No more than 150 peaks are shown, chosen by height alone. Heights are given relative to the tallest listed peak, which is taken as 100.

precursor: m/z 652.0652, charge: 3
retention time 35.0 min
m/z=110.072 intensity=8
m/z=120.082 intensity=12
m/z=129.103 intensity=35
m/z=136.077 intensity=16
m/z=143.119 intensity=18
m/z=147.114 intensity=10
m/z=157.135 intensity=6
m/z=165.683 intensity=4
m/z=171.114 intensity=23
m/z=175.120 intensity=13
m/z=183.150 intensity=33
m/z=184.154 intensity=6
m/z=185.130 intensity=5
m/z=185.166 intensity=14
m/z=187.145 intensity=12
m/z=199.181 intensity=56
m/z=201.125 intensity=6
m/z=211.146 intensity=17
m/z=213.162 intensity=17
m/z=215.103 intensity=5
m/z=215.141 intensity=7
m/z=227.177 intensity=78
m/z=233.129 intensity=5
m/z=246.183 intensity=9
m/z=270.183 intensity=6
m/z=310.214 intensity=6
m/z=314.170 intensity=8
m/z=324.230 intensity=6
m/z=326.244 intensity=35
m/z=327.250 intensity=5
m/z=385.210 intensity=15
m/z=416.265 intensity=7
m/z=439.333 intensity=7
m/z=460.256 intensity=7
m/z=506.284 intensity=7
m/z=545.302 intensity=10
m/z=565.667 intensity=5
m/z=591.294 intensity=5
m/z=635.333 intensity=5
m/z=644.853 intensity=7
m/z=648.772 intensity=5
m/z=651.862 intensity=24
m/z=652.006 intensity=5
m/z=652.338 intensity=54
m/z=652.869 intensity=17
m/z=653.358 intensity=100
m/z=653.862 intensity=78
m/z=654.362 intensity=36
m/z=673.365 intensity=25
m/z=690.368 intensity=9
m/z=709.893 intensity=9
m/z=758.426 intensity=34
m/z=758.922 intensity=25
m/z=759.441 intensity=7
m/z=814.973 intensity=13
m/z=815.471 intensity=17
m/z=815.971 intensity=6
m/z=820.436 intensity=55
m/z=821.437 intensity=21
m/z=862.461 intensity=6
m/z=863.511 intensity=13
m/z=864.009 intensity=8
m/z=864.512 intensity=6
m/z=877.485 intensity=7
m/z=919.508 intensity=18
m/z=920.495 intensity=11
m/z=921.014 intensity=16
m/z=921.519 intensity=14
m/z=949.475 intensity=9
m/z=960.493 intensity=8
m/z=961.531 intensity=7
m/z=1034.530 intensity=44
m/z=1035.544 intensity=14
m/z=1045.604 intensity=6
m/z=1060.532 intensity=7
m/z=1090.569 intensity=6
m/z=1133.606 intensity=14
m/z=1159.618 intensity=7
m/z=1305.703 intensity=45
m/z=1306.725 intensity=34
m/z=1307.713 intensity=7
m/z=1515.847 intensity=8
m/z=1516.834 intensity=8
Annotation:
147.11 → y1
246.18 → y2
591.29 → y5
690.37 → y6
1045.60 → y9
1305.70 → y11
709.89 → y12(2+)
1515.85 → y13
758.43 → y13(2+)
814.97 → y14(2+)
227.18 → b2
326.24 → b3
439.33 → b4
129.10 → y1-18
644.85 → y11-17(2+)
199.18 → a2
310.21 → VLP internal
324.23 → LPI internal
136.08 → immonium Y
327.25 → b3 isotope
758.92 → y13(2+) isotope
815.47 → y14(2+) isotope
815.97 → y14(2+) 2nd isotope
Call: IIVLPIPYNLKVSEEVK
Match probability: 99%
PTMs: none
Formula: C93H156N20O25
Theoretical neutral mass: 1953.1551 Da
Bonds covered: 10 of 16
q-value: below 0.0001
Precursor neutral mass: 1953.174 Da
Another precursor seems to contribute: GIVDVFQEAGLR (2+, m/z 652.36): b2 171.11, y1 175.12, b3 270.18, b4 385.21, y4 416.27, y5 545.30, y6 673.37, y7 820.44, y8 919.51, y9 1034.53, y10 1133.61

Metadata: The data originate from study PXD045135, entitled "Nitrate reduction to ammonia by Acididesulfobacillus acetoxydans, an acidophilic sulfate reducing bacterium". Sample organism: Acididesulfobacillus acetoxydans. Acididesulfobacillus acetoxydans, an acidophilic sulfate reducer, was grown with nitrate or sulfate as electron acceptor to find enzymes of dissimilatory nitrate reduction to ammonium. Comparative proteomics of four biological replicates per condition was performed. Sample details: strain: DSM 29876; material: cells; medium: anoxic basal medium with glycerol and yeast extract; time: mid-exponential phase; treatment: nitrate as electron acceptor (20 mM nitrate). Proteins were cut into peptides with trypsin. Instrument: Orbitrap Exploris 480 (fragmentation by HCD).